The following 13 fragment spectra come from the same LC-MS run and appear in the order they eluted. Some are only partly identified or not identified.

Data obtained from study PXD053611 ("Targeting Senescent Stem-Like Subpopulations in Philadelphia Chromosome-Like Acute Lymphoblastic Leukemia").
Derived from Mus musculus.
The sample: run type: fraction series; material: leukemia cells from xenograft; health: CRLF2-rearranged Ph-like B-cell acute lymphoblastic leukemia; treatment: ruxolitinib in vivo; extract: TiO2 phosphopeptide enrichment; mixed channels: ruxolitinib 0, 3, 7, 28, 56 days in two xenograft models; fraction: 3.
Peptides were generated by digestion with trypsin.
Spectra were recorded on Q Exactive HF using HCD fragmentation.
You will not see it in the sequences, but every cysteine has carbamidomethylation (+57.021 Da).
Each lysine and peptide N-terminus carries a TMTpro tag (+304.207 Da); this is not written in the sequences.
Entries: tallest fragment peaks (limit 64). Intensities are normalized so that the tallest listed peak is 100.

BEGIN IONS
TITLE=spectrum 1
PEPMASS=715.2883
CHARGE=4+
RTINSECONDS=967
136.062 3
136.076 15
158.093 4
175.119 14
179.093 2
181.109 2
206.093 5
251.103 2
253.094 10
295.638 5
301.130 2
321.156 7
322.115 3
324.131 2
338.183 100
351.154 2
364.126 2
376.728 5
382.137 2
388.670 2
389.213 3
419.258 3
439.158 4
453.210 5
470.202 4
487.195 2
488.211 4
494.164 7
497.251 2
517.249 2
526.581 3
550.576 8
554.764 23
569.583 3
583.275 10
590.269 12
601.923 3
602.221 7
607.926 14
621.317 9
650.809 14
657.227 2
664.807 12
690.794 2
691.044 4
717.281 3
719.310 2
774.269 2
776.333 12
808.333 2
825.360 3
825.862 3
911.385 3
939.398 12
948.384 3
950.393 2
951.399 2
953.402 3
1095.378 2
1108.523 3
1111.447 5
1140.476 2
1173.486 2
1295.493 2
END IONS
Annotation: y1 (175.119), y2 (338.183), y3 (453.210), y4 (590.269), y4++ (295.638), y5 (719.310), y6 (776.333), y6++ (388.670), y7 (939.398), y7++ (470.202), y9 (1111.447), b1 (419.258), b3 (621.317), b4++ (389.213), b6++ (497.251), b7 (1108.523), b7++ (554.764), b8++ (583.275), b9++ (664.807), y1-NH3 (158.093), y2-NH3 (321.156), y5-H2O++ (351.154), y11-H3PO4 (1295.493), b12-H3PO4++ (825.360), b14-H3PO4++ (911.385), parent-H3PO4++++ (690.794), internal HD (253.094), internal YH (301.130), internal GEH (324.131), internal EHD-H2O (364.126), internal EHD (382.137), internal GEHD (439.158), internal YGEH (487.195), internal DRSE (488.211), immonium Y (136.076), parent-H3PO4++++ M+1 (691.044), b12-H3PO4++ M+1 (825.862)
Top hit: NSDRSEDGYHS[Phospho]DGDYGEHDYR, firm, 99%
Error: +2.3 ppm

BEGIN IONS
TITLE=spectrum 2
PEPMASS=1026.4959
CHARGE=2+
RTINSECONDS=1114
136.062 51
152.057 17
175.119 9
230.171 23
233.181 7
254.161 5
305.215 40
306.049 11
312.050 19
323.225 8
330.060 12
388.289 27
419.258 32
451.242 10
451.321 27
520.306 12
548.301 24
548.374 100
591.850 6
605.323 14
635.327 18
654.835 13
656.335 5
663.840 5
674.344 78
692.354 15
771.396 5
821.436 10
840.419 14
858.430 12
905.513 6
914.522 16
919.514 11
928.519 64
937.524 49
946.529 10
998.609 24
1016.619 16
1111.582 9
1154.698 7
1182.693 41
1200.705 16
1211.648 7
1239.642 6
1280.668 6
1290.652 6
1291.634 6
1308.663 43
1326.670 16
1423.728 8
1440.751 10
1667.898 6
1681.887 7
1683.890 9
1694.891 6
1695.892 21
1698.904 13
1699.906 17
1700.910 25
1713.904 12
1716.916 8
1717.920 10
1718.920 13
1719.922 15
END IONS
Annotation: y1 (451.321), y2 (548.374), y8 (1280.668), b1 (419.258), b2 (548.301), b3 (605.323), y6-H3PO4 (998.609), y8-H3PO4 (1182.693), y8-H3PO4++ (591.850), b4-H3PO4 (674.344), b5-H3PO4 (771.396), b6-H3PO4 (858.430), b8-H3PO4 (1111.582), b9-H3PO4 (1239.642), a2 (520.306), intact tag (305.215)
Top hit: NEGS[Phospho]PSPRQS[Phospho]PK, firm, 98%
Error: +1.8 ppm

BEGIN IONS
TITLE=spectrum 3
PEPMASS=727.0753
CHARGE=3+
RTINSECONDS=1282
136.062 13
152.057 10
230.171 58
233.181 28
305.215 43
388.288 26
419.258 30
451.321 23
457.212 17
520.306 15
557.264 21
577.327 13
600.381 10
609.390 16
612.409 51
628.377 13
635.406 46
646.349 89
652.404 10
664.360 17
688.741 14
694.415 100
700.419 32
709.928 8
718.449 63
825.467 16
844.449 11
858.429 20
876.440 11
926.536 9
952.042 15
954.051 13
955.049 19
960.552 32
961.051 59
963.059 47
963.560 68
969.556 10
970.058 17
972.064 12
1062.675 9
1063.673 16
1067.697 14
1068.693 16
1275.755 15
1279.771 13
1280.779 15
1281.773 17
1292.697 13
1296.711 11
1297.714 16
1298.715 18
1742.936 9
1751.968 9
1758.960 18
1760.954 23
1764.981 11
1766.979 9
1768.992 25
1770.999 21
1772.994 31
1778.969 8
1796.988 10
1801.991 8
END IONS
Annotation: y1 (451.321), y3 (635.406), y5++ (612.409), y7++ (718.449), y10 (1760.954), b1 (419.258), b2 (520.306), b3 (577.327), y10-H2O (1742.936), b4-H3PO4 (646.349), b6-H3PO4 (858.429), parent-H3PO4+++ (694.415), intact tag (305.215)
Top hit: NTGS[Phospho]PDRKPSK, firm, 99%
Error: +2.8 ppm

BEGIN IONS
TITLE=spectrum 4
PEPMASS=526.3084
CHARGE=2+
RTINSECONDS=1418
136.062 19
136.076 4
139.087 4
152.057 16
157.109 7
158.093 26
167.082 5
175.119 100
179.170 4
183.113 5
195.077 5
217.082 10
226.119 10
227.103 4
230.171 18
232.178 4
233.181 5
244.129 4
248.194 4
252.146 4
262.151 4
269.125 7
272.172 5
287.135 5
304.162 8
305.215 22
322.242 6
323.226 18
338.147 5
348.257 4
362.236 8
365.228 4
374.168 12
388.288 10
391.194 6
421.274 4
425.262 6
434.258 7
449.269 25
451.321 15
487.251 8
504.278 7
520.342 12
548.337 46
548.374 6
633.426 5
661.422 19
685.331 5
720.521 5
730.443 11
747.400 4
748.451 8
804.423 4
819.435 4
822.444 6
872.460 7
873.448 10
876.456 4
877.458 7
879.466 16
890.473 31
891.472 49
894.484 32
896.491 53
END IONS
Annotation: y1 (175.119), y2 (304.162), y3 (391.194), y4 (504.278), b1 (362.236), b2 (449.269), b3 (548.337), b4 (661.422), b5 (748.451), y1-H2O (157.109), y1-NH3 (158.093), y2-NH3 (287.135), y3-NH3 (374.168), y4-NH3 (487.251), y4-NH3++ (244.129), b5-H2O (730.443), a2 (421.274), a3 (520.342), a4 (633.426), intact tag (305.215)
Top hit: GSVLSER, firm, 99%
Error: +2.7 ppm

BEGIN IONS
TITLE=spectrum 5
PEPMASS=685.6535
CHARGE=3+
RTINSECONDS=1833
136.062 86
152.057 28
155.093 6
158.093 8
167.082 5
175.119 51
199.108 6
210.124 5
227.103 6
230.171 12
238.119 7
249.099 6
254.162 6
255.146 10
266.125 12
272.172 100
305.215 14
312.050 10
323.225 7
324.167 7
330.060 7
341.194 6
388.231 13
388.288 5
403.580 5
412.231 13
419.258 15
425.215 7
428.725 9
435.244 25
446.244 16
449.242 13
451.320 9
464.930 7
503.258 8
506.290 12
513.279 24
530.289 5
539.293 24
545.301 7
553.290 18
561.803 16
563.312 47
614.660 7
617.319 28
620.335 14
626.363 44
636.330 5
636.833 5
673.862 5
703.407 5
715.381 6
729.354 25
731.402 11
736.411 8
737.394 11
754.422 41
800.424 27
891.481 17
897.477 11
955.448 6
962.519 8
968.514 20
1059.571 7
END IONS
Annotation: y1 (175.119), y2 (272.172), b1 (419.258), b2 (506.290), b3 (563.312), b5 (731.402), y1-NH3 (158.093), y2-H2O (254.162), y2-NH3 (255.146), y3-H3PO4 (341.194), y4-H3PO4 (412.231), y5-H3PO4 (513.279), y6-H3PO4 (626.363), y7-H3PO4 (754.422), y8-H3PO4 (891.481), y8-H3PO4++ (446.244), y9-H3PO4 (962.519), y10-H3PO4 (1059.571), y10-H3PO4++ (530.289), b3-H2O (545.301), b6-H3PO4 (800.424), b7-H3PO4 (897.477), b8-H3PO4 (968.514), b9-H3PO4++ (553.290), b10-H3PO4++ (617.319), b11-H3PO4++ (673.862), a5 (703.407), internal HQ (266.125), intact tag (305.215)
Top hit: NSGPAS[Phospho]PAHQLTAS[Phospho]PR, firm, 99%
Error: +3.8 ppm

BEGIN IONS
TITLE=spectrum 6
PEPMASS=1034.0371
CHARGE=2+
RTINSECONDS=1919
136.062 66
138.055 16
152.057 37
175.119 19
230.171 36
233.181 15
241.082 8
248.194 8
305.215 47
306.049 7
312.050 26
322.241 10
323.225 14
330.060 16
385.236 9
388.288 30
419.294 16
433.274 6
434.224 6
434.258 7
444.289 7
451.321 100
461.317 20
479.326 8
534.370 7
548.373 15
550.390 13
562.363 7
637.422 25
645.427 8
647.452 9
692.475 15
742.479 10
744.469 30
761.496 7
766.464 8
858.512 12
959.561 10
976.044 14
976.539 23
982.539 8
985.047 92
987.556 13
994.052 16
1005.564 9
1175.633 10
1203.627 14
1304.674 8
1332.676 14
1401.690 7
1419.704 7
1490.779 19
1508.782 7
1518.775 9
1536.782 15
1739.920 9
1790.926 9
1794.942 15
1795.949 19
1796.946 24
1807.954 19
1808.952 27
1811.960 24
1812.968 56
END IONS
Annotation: y1 (451.321), y2 (550.390), y3 (637.422), y4 (766.464), y6 (982.539), b1 (461.317), b2 (562.363), y11-H3PO4 (1508.782), b4-H3PO4 (744.469), b5-H3PO4 (858.512), b6-H3PO4 (987.556), b8-H3PO4 (1203.627), b9-H3PO4 (1332.676), b10-H3PO4 (1419.704), b11-H3PO4 (1518.775), a2 (534.370), a3 (647.452), parent-H3PO4++ (985.047), intact tag (305.215)
Top hit: RTLS[Phospho]NESEESVK, good, 95%
Error: +2.6 ppm

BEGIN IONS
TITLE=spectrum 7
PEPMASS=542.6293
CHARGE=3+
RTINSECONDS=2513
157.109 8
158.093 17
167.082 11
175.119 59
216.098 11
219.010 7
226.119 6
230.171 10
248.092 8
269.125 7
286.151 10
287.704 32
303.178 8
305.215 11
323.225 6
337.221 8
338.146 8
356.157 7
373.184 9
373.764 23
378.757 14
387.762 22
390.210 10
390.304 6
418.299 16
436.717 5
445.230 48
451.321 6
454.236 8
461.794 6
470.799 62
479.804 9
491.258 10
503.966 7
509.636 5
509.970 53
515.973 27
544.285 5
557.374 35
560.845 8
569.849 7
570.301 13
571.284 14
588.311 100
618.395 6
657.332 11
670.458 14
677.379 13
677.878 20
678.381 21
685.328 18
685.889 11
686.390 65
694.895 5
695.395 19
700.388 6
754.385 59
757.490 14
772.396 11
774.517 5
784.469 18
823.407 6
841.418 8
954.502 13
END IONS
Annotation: y1 (175.119), y2 (303.178), y3 (390.210), y4 (491.258), y5 (588.311), b1 (418.299), b2++ (287.704), b4 (774.517), b4++ (387.762), y1-H2O (157.109), y1-NH3 (158.093), y2-NH3 (286.151), y3-NH3 (373.184), y5-H2O (570.301), y5-NH3 (571.284), y6-H3PO4 (657.332), y7-H3PO4 (754.385), y8-H3PO4 (841.418), y9-H3PO4 (954.502), b2-NH3 (557.374), b3-NH3 (670.458), b4-NH3 (757.490), b4-H2O++ (378.757), b6-H3PO4++ (470.799), b8-H3PO4++ (569.849), a1 (390.304), parent-H3PO4+++ (509.970), internal SQ (216.098), intact tag (305.215)
Top hit: LRLSPS[Phospho]PTSQR, firm, 99%
Error: +2.3 ppm

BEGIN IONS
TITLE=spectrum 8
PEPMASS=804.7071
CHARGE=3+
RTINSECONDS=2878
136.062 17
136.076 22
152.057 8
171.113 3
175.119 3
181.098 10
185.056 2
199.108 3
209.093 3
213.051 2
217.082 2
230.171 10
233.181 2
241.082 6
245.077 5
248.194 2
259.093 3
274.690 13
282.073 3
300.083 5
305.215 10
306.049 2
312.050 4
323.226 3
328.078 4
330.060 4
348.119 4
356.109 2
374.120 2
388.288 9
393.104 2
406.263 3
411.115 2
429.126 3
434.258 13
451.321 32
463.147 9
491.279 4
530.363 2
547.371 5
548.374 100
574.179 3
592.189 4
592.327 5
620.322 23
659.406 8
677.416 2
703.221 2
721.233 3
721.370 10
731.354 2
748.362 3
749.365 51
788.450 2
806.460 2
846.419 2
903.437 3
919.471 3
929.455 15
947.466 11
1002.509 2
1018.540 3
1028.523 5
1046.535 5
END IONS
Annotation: y1 (451.321), y2 (548.374), y2++ (274.690), y3 (677.416), y4 (806.460), b1 (434.258), b2 (491.279), b3 (620.322), b4 (749.365), b5 (846.419), b6 (947.466), b7 (1046.535), y2-H2O (530.363), y3-H2O (659.406), y4-H2O (788.450), b4-H2O (731.354), b6-H2O (929.455), b7-H2O (1028.523), a1 (406.263), a3 (592.327), a4 (721.370), a6 (919.471), a7 (1018.540), internal PT-CO (171.113), internal PT-H2O (181.098), internal PT (199.108), internal DE-CO (217.082), internal EE-H2O (241.082), internal DE (245.077), internal EE (259.093), internal DEE-H2O (356.109), internal DEE (374.120), immonium Y (136.076), intact tag (305.215)
Top hit: EGEEPTVYS[Phospho]DDEEPK, fair, 80%; EGEEPTVY[Phospho]SDDEEPK, speculative, 15%

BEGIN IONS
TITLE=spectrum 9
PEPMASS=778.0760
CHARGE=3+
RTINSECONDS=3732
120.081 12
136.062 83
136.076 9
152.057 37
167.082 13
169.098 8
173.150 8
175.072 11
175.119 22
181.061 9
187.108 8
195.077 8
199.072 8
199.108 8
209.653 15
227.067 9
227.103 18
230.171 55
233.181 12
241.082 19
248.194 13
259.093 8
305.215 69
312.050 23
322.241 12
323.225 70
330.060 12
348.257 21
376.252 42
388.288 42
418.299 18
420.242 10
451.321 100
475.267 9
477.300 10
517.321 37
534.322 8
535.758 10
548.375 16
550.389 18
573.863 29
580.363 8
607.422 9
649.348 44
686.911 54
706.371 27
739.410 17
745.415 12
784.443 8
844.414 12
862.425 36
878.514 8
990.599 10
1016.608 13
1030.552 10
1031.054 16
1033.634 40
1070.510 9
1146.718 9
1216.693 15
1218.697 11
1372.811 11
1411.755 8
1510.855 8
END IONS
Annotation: y1 (451.321), y2 (607.422), y6 (1033.634), y6++ (517.321), y7 (1146.718), y7++ (573.863), y9 (1372.811), y9++ (686.911), b1 (376.252), b2 (477.300), b3 (534.322), b4 (649.348), b5 (706.371), y6-NH3 (1016.608), b7-H3PO4 (862.425), a1 (348.257), parent-H3PO4+++ (745.415), intact tag (305.215)
Top hit: ATGDGSS[Phospho]PELPSLERK, good, 85%; ATGDGS[Phospho]SPELPSLERK, speculative, 15%
Error: +4.0 ppm

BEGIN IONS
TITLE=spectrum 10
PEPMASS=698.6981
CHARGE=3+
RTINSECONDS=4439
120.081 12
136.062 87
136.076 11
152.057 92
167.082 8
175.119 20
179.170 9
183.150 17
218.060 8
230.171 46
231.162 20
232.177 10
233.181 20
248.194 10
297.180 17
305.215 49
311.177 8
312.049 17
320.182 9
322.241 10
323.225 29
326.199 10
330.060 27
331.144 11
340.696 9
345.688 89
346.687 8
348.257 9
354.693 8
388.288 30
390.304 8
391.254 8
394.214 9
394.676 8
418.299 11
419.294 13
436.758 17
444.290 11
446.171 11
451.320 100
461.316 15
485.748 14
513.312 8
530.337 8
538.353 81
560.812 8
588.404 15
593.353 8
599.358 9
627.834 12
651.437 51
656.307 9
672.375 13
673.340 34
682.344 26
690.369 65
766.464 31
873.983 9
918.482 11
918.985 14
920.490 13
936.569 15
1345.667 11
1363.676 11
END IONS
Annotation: y1 (451.320), y2 (538.353), y3 (651.437), y4 (766.464), y6 (936.569), b1 (461.316), b1++ (231.162), b2++ (311.177), b3++ (394.676), b3-H3PO4 (690.369), b3-H3PO4++ (345.688), b4-H3PO4++ (394.214), b9-H3PO4 (1345.667), b9-H3PO4++ (673.340), a2 (593.353), internal LCG (331.144), internal CGLD (446.171), internal PLCGLD (656.307), intact tag (305.215)
Top hit: RCS[Phospho]PLCGLDLSK, firm, 99%
Error: +3.1 ppm

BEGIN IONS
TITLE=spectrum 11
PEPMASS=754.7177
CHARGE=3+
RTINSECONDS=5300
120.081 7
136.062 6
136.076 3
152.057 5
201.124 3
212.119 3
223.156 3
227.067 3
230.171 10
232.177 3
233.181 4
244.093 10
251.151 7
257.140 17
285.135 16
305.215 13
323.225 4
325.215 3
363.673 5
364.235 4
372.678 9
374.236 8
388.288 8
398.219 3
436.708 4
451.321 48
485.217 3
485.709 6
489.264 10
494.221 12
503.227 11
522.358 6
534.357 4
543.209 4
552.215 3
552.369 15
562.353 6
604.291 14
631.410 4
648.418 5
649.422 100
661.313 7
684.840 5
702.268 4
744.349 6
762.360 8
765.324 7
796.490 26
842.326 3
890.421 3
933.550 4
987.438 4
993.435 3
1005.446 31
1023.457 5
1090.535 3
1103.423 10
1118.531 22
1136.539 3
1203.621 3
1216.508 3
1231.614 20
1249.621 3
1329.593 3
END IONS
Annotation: y1 (451.321), y2 (552.369), y3 (649.422), y3++ (325.215), y4 (796.490), y5 (933.550), b3 (702.268), b7 (1103.423), b8 (1216.508), b9 (1329.593), y2-H2O (534.357), y3-H2O (631.410), b2-H3PO4 (489.264), b3-H3PO4 (604.291), b4-H3PO4 (661.313), b5-H3PO4 (762.360), b5-H2O (842.326), b6-H3PO4 (890.421), b7-H3PO4 (1005.446), b8-H3PO4 (1118.531), b9-H3PO4 (1231.614), b10-H3PO4++ (684.840), internal LH-CO (223.156), internal QD (244.093), internal LH (251.151), internal HF-CO (257.140), internal HF (285.135), internal LLH (364.235), internal LHF (398.219), immonium F (120.081), intact tag (305.215)
Top hit: S[Phospho]DDGTQDLLHFPTK, firm, 99%
Error: +3.8 ppm

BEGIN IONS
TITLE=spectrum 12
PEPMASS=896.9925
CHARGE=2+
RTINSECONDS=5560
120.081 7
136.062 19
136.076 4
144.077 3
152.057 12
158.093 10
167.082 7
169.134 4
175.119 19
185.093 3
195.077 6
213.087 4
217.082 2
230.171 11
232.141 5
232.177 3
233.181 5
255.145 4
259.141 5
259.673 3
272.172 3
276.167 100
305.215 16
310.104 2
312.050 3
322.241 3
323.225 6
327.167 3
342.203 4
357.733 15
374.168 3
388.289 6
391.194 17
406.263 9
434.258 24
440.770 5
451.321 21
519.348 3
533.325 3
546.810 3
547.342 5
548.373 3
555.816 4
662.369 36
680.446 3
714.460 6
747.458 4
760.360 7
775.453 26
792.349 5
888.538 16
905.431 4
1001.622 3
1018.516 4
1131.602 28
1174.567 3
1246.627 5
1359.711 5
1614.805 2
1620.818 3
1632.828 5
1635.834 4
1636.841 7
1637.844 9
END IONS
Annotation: y1 (175.119), y2 (276.167), y3 (391.194), y7 (792.349), y8 (905.431), y9 (1018.516), y10 (1131.602), y11 (1246.627), y12 (1359.711), b1 (434.258), b2 (547.342), b3 (662.369), b4 (775.453), b5 (888.538), b6 (1001.622), y1-NH3 (158.093), y2-NH3 (259.141), y3-NH3 (374.168), a1 (406.263), a2 (519.348), a4 (747.458), internal TD (217.082), internal IDL (342.203), intact tag (305.215)
Top hit: EIDLLLGQTDDTR, good, 90%
Error: +9.2 ppm

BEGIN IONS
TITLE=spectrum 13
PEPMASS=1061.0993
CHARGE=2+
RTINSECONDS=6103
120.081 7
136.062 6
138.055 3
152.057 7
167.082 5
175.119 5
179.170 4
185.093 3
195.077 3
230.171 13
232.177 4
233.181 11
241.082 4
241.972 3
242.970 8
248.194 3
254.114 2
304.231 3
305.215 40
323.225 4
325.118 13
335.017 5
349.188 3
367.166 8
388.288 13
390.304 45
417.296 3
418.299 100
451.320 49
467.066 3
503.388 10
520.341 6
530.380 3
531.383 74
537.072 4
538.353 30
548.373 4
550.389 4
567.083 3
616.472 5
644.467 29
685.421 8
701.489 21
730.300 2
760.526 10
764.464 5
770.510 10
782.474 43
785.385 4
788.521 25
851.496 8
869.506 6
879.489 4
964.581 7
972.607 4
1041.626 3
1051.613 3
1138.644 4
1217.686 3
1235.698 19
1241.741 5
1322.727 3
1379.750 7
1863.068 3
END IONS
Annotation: y1 (451.320), y2 (538.353), y3 (685.421), y4 (782.474), b1 (418.299), b2 (531.383), b3 (644.467), b4 (701.489), b5 (788.521), b7 (972.607), y2-H2O (520.341), y4-H2O (764.464), y5-H3PO4 (851.496), y6-H3PO4 (964.581), y7-H3PO4 (1051.613), y8-H3PO4 (1138.644), y9-H3PO4 (1235.698), y10-H3PO4 (1322.727), y11-H3PO4 (1379.750), b5-H2O (770.510), b8-H2O (1041.626), b10-H3PO4 (1241.741), a1 (390.304), a2 (503.388), a3 (616.472), a5 (760.526), internal SP-H2O (167.082), internal SP (185.093), immonium F (120.081), intact tag (305.215)
Top hit: LLLGSPSSLS[Phospho]PFSK, fair, 70%; LLLGSPSS[Phospho]LSPFSK, speculative, 25%